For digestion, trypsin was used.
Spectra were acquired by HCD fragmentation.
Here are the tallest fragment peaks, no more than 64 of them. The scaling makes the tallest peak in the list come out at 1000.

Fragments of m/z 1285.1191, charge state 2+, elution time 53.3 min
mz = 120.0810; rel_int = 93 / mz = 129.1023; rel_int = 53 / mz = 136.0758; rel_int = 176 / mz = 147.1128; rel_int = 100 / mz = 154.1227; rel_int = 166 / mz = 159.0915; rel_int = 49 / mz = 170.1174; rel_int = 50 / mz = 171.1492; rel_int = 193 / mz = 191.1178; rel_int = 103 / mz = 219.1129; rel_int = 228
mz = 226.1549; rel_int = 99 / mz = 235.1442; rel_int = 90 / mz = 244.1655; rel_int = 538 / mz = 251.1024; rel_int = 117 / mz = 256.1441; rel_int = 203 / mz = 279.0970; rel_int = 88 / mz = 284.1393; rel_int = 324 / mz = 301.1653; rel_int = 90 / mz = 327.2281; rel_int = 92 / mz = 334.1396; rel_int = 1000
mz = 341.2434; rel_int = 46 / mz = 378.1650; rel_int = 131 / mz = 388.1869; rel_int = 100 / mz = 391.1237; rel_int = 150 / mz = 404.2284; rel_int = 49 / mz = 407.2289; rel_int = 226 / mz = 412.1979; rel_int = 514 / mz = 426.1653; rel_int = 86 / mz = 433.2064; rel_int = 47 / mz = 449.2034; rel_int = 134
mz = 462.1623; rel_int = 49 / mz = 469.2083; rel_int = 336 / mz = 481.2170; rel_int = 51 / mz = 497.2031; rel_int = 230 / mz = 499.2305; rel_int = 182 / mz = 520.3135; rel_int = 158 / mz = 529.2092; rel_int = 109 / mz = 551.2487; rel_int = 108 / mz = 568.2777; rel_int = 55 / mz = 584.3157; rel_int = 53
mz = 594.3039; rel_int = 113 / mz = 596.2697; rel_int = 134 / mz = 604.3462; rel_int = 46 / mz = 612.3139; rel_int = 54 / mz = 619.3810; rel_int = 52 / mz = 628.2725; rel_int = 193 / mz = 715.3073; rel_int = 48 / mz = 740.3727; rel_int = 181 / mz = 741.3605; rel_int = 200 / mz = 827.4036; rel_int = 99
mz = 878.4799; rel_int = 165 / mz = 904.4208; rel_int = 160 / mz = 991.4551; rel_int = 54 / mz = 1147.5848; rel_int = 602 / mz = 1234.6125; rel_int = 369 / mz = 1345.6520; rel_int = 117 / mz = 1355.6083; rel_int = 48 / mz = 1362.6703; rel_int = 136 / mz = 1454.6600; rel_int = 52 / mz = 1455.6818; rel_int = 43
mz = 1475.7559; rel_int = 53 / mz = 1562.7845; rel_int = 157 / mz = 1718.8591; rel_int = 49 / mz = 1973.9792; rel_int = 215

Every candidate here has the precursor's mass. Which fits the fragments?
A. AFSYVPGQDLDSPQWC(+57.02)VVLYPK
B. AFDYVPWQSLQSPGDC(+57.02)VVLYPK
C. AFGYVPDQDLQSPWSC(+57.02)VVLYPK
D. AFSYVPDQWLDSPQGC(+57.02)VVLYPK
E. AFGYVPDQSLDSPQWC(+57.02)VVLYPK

Pick B, AFDYVPWQSLQSPGDC(+57.02)VVLYPK.

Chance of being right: 99%
Peak identities: 120.0810 = immonium F | 129.1023 = y1-H2O+ | 136.0758 = immonium Y | 147.1128 = y1+ | 159.0915 = immonium W | 191.1178 = a2+ | 219.1129 = b2+ | 226.1549 = y2-H2O+ | 244.1655 = y2+ | 251.1024 = int DY-CO | 256.1441 = int PW-CO | 279.0970 = int DY | 284.1393 = int PW | 334.1396 = b3+ | 378.1650 = int DYV | 407.2289 = y3+ | 412.1979 = int PWQ | 426.1653 = int FDY | 469.2083 = a4+ | 497.2031 = b4+ | 499.2305 = int PWQS | 520.3135 = y4+ | 529.2092 = int PGDC(+57.02)V | 568.2777 = a5+ | 596.2697 = b5+ | 612.3139 = int PWQSL | 619.3810 = y5+ | 628.2725 = int PGDC(+57.02)VV | 740.3727 = int PWQSLQ | 878.4799 = y7+ | 1147.5848 = y10+ | 1234.6125 = y11+ | 1345.6520 = y12-NH3+ | 1362.6703 = y12+ | 1475.7559 = y13+ | 1562.7845 = y14+ | 1973.9792 = y17+